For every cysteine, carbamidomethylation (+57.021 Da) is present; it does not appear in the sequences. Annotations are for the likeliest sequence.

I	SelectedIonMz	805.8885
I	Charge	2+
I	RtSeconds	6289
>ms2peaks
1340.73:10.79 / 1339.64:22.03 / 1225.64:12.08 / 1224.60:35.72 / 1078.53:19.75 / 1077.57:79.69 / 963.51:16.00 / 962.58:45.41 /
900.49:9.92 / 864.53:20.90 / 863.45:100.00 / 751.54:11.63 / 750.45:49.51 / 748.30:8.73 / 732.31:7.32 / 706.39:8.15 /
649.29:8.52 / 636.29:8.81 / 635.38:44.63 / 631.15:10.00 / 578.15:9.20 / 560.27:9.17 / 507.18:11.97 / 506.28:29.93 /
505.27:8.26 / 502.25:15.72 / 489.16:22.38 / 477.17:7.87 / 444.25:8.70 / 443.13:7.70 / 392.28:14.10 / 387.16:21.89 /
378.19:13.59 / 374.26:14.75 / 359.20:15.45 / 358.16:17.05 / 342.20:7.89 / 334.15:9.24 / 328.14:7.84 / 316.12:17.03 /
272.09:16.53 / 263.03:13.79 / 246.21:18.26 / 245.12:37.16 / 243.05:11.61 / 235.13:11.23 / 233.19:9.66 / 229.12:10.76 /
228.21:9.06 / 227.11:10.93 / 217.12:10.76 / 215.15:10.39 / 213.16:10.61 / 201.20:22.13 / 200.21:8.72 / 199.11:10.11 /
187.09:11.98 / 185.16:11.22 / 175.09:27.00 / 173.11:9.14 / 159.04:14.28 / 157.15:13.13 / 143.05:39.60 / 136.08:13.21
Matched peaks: y1 +R (175.09), y3 +IA (359.20), y4 +F (506.28), y5 +E (635.38), y6 +D (750.45), y7 +I (863.45), y8 +V (962.58), y9 +D (1077.57), y10 +F (1224.60), y11 +D (1339.64), b2 +AA (143.05), b3 +E (272.09), b4 +D (387.16), b6 +FD (649.29), b7 +V (748.30), y1-H2O (157.15), y2-NH3 (229.12), y3-NH3 (342.20), y6-H2O (732.31), b6-H2O (631.15), y4 isotope (507.18), y5 isotope (636.29), y6 isotope (751.54), y7 isotope (864.53), y8 isotope (963.51), y9 isotope (1078.53), y10 isotope (1225.64), y11 isotope (1340.73)
Candidates:
#1 AAEDFDVIDEFIAR (confidence 0.99)
Modified residues: none
Monoisotopic mass: 1609.7624 Da
Error: +0.0 ppm
Share of listed intensity explained: 61%
Stretches of unproven order: I12-A13

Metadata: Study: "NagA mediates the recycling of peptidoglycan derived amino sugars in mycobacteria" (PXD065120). The sample material stems from Mycolicibacterium smegmatis. Sample conditions: material: whole cells; medium: Middlebrook 7H9; time: mid-exponential phase (OD600 0.8); genotype: nagA deletion mutant. Proteins were digested with trypsin. Data acquired on Orbitrap Fusion. Fragment masses are of low resolution, good to about 0.5 m/z.